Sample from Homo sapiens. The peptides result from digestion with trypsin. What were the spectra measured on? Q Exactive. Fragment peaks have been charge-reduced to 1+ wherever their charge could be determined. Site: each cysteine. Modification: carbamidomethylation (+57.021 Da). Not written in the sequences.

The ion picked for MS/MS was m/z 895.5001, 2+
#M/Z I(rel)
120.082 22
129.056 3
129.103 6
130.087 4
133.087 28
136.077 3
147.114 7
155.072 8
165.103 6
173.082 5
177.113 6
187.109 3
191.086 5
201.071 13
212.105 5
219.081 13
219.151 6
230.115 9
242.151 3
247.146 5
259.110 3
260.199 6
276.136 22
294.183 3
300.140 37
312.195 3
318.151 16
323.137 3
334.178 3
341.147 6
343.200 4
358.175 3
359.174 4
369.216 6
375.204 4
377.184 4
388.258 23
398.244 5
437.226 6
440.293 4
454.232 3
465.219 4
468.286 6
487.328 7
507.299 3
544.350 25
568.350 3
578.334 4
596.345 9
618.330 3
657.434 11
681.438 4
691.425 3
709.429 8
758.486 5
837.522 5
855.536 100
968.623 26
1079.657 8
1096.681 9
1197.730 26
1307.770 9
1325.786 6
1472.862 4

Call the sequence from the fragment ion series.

The precursor has m/z 895.5001 and charge 2+, which gives a neutral mass of 1788.986 Da.

With water plus a proton (19.018) as the starting point, the y ladder from the C-terminus reads:
y1 147.114: +128.096 = K
y2 260.199: +113.085 = L/I
y ion 388.258: +128.059 = a gap that could be Q, or A + G
y ion 487.328: +99.070 = V
y ion 544.350: +57.022 = G
y ion 657.434: +113.084 = L/I
y ion 758.486: +101.052 = T
y ion 855.536: +97.050 = P
y ion 968.623: +113.087 = L/I
y ion 1096.681: +128.058 = Q
y ion 1197.730: +101.049 = T
y ion 1325.786: +128.056 = Q
y ion 1472.862: +147.076 = F
Interval from the last y ion to the full peptide (MH+): 317.13 = a gap that could be M + W

In the b series, reading runs from the N-terminus and begins at a proton (1.007):
b2 219.081: +218.074 = a gap that could be A + M(+15.99), or M + S
b3 318.151: +99.070 = V
b4 465.219: +147.068 = F

Combined: <gap 218.074>VFQTQLPTLGV<gap 128.059>LK. These steps give only the mass of each gap. Read L as L or I.

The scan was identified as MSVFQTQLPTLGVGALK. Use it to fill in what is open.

MS weighs 218.073, for the gap of 218.074.
GA weighs 128.059, for the gap of 128.059.
Total: 1788.981 Da calculated, 1788.986 Da from the precursor.

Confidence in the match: almost certain, 99%
Interpreted peaks: immonium F 120.082, y1-H2O 129.103, y1-NH3 130.087, y1 147.114, internal SV 187.109, a2 191.086, b2-H2O 201.071, internal QT-H2O 212.105, b2 219.081, internal VF-CO 219.151, internal QT 230.115, internal QL 242.151, internal VF 247.146, y2 260.199, internal FQ 276.136, internal LPT-H2O 294.183, b3-H2O 300.140, internal LPT 312.195, b3 318.151, internal SVF 334.178, internal TQL 343.200, internal QTQ 358.175, internal FQT-H2O 359.174, internal PTLG 369.216, internal VFQ 375.204, internal FQT 377.184, y4 388.258, a4 437.226, b4 465.219, internal PTLGV 468.286, y5 487.328, y6 544.350, y7 657.434, y8 758.486, y9-H2O 837.522, y9 855.536, y10 968.623, y11-NH3 1079.657, y11 1096.681, y12 1197.730, y13-H2O 1307.770, y13 1325.786, y14 1472.862